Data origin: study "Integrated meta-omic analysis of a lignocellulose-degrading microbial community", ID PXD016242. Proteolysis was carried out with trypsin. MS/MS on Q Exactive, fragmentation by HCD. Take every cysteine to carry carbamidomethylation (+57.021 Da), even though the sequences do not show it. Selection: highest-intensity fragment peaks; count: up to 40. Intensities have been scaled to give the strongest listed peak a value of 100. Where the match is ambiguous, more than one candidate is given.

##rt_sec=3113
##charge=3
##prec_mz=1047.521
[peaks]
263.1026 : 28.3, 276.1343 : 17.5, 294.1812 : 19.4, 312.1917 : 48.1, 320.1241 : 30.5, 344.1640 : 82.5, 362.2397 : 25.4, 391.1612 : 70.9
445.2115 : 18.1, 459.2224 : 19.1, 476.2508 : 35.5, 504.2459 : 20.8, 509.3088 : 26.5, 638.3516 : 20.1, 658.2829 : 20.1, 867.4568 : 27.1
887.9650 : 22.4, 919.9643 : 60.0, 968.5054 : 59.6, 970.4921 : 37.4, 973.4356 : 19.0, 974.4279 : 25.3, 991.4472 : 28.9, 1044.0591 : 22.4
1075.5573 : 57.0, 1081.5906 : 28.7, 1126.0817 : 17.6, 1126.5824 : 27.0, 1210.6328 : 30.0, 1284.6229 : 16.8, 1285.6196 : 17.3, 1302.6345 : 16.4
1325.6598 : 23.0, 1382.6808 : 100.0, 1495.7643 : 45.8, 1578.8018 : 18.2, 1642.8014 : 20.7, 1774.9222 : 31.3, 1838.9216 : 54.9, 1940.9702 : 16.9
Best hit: AGFDLGNSQTPITPVM[Oxidation]IGDEITTQEFSKK
Probability: 99%
Mods: oxidation on M16 | Chemical formula: C137H218N34O48S | Calculated monoisotopic mass: 3139.5383 Da | Share of listed intensity explained: 96% | Cleavages seen: 18 of 28 | Source protein: 8-amino-7-oxononanoate synthase (COPRO5265_1289, B5Y9Z4) | Measured neutral mass: 3139.541 Da | Stretches of unproven order: A1-F3, G6-Q9, P11-I12, P14-V15, T23-Q24, S27-K29
Peaks accounted for:
* 362.2397 = y3+
* 509.3088 = y4+
* 638.3516 = y5+
* 867.4568 = y7+
* 968.5054 = y8+
* 1081.5906 = y9+
* 1210.6328 = y10+
* 1325.6598 = y11+
* 1382.6808 = y12+
* 1495.7643 = y13+
* 1642.8014 = y14+
* 1838.9216 = y16+
* 919.9643 = y16++
* 970.4921 = y17++
* 1075.5573 = y19++
* 1126.0817 = y20++
* 276.1343 = b3+
* 391.1612 = b4+
* 504.2459 = b5+
* 991.4472 = b10+
* 1302.6345 = b13+
* 1578.8018 = y14-CH4SO+
* 1774.9222 = y16-CH4SO+
* 887.9650 = y16-CH4SO++
* 658.2829 = b7-NH3+
* 973.4356 = b10-H2O+
* 974.4279 = b10-NH3+
* 1284.6229 = b13-H2O+
* 476.2508 = a5+
* 263.1026 = internal-FD
* 294.1812 = internal-TPI-H2O
* 312.1917 = internal-TPI
* 320.1241 = internal-GFD
* 344.1640 = internal-PVM[Oxidation]
* 445.2115 = internal-TPVM[Oxidation]
* 1126.5824 = y20++ isotope
* 1285.6196 = b13-H2O+ isotope